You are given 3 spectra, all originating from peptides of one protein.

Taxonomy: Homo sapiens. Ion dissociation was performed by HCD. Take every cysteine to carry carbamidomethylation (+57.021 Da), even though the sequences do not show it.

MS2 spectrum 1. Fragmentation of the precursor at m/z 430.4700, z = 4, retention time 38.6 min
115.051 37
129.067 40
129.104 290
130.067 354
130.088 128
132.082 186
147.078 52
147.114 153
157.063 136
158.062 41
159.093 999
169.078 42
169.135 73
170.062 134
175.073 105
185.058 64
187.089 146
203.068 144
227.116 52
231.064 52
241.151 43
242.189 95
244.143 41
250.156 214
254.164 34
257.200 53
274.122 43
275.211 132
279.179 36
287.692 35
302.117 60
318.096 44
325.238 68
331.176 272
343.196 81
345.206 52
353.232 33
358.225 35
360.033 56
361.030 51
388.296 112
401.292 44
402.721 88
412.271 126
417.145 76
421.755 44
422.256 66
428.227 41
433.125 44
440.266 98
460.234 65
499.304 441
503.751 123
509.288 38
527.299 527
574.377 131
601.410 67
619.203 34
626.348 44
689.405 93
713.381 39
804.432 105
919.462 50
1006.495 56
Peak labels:
129.10,y1-H2O
130.09,y1-NH3
147.08,a2
147.11,y1
157.06,b2-H2O
159.09,imm. W
175.07,b2
185.06,int(SD-H2O)
203.07,int(SD)
231.06,int(DD)
242.19,int(LK)
244.14,int(SR)
254.16,int(RP)
257.20,y2-H2O
274.12,int(WS)
275.21,y2
279.18,y4-NH3++
287.69,y4++
302.12,int(DW)
318.10,int(SDD)
331.18,b3
345.21,y5++
353.23,int(RPV)
388.30,y3
402.72,y6++
417.15,int(DDW)
428.23,b4
433.13,int(SDDD)
440.27,int(SRPV)
460.23,y7++
499.30,a5
503.75,y8++
509.29,b5-H2O
527.30,b5
574.38,y4
689.41,y5
713.38,b6
804.43,y6
919.46,y7
1006.50,y8
Hits:
- SSRPVWSDDDWLKK (99%)

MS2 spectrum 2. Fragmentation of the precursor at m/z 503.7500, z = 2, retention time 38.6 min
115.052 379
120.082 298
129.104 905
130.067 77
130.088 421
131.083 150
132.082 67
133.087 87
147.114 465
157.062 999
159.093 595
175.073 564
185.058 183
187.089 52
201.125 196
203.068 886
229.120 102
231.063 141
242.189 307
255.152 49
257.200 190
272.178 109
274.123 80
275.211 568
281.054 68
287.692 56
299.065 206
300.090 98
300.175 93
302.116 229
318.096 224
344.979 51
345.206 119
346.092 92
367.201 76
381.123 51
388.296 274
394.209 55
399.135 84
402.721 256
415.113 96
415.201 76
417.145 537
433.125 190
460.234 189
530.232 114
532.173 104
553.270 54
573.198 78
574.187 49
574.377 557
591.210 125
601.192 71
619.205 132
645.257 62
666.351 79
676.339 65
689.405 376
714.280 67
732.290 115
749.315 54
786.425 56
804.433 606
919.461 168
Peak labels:
129.10,y1-H2O
130.09,y1-NH3
147.11,y1
159.09,imm. W
175.07,a2
185.06,b2-H2O
203.07,b2
231.06,int(DD)
242.19,int(LK)
257.20,y2-H2O
272.18,int(WL-CO)
274.12,int(DW-CO)
275.21,y2
287.69,y4++
300.18,int(WL)
302.12,int(DW)
318.10,b3
345.21,y5++
346.09,int(DDD)
388.30,y3
394.21,y6-NH3++
402.72,y6++
415.11,b4-H2O
415.20,int(DWL)
417.15,int(DDW)
433.13,b4
460.23,y7++
530.23,int(DDWL)
532.17,int(DDDW)
574.38,y4
591.21,a5
601.19,b5-H2O
619.21,b5
689.41,y5
714.28,b6-H2O
732.29,b6
786.43,y6-H2O
804.43,y6
919.46,y7
Hits:
- SDDDWLKK (99%)

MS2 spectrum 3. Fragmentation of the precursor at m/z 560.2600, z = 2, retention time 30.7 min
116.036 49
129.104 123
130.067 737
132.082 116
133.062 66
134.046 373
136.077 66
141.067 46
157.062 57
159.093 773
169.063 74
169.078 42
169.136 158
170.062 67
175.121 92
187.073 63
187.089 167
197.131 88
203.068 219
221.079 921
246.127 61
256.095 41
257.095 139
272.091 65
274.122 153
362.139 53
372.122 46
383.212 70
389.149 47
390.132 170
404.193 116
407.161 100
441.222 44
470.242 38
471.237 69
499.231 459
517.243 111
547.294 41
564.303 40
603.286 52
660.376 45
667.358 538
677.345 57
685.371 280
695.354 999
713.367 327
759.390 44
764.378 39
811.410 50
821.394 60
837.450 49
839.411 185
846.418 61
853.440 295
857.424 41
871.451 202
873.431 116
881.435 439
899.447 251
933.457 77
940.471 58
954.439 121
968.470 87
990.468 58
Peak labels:
116.04,y1-H2O
134.05,y1
159.09,imm. W
169.06,b2-H2O
169.14,int(PV-CO)
187.07,b2
197.13,int(PV)
203.07,y2-H2O
221.08,y2
246.13,int(WS-CO)
256.10,b3-H2O
274.12,int(WS)
383.21,int(PVW)
389.15,y3-H2O
407.16,y3
441.22,b8-H2O++
470.24,int(PVWS)
499.23,b5-H2O
517.24,b5
603.29,y5
685.37,a7
695.35,b7-H2O
713.37,b7
759.39,y6
846.42,y7
871.45,a8
881.44,b8-H2O
899.45,b8
933.46,y8
968.47,b9-H2O
990.47,y9
Hits:
- EGSSRPVWSD (99%)

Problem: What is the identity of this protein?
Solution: Peptidyl-prolyl cis-trans isomerase E (PPIE, Q9UNP9).

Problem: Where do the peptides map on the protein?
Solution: EGSSRPVWSD (89-98), SSRPVWSDDDWLKK (91-104), SDDDWLKK (97-104).

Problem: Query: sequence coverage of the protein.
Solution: Covered residues: 16/301 (5%).